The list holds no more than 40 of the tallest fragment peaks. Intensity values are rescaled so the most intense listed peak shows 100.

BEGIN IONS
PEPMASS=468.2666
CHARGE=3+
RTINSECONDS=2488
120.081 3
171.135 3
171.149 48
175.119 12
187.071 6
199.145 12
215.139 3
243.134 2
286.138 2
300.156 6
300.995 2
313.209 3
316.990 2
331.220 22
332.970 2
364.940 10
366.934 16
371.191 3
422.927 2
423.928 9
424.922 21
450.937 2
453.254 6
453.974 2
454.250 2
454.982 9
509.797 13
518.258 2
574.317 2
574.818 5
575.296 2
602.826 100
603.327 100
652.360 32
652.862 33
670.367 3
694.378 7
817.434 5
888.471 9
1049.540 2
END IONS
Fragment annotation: 175.119 = y_1+; 331.220 = y_2+; 453.254 = y_7++; 509.797 = y_8++; 574.317 = y_9++; 602.826 = y_10++; 652.360 = y_11++; 199.145 = b_2+; 313.209 = y_2-H2O+; 670.367 = y_5-NH3+; 817.434 = y_6-NH3+; 888.471 = y_7-NH3+; 171.149 = a_2+; 187.071 = int GE; 215.139 = int EI-CO; 243.134 = int EI; 286.138 = int VGE; 300.156 = int GEI; 371.191 = int GEIA; 120.081 = immonium F; 603.327 = y_10++ iso1; 652.862 = y_11++ iso1
Suggested sequence: VVGEIAFQLDRR
Probability: 99%
Other contenders: none close
Formula: C62H103N19O18 | Calculated mass: 1401.7728 Da | Explained intensity: 81% | Cleavages seen: 7 of 11 | Protein match: Speriolin-like protein (SPATC1L, Q9H0A9) | Location: 195-206 | Observed mass: 1401.778 Da | Residues the ladder does not order: A6-D10

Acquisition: Organism: Homo sapiens. Digestion: trypsin. Precursors were fragmented using HCD.